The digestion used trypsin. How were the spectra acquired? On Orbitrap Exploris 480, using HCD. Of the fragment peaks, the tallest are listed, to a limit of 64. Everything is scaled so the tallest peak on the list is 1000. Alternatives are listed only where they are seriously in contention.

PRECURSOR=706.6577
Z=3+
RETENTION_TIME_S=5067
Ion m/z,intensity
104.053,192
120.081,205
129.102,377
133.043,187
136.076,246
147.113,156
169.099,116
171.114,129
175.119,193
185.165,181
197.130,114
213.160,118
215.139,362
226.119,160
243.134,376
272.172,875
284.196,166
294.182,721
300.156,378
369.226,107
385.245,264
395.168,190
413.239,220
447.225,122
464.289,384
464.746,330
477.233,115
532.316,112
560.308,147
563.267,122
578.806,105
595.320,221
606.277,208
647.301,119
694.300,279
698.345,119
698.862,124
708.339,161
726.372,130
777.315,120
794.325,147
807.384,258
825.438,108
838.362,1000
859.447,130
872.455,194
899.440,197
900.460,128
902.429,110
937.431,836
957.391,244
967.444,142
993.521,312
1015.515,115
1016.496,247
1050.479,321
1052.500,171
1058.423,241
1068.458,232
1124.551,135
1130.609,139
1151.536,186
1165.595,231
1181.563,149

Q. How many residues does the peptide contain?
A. 18 amino acid residues.

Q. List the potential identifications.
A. EHQPAMLC[Carbamidomethyl]TLVMTENTDK
Reliability: 99%

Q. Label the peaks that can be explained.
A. 838.362 [y7]; 937.431 [y8]; 129.102 [y1-H2O]; 694.300 [b6]; 807.384 [b7]; 1068.458 [b9]; 606.277 [y5]; 104.053 [imm M]; 395.168 [b3]; 133.043 [imm C(cam)]; 147.113 [y1]; 1181.563 [b10]; 563.267 [b5]; 647.301 [y11-H2O++]; 477.233 [y4]

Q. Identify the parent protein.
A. Dehydrogenase (pRL110236, Q1M6F0, Rhizobium johnstonii), residues 744 to 761; it is shared, with other genes numbering 13.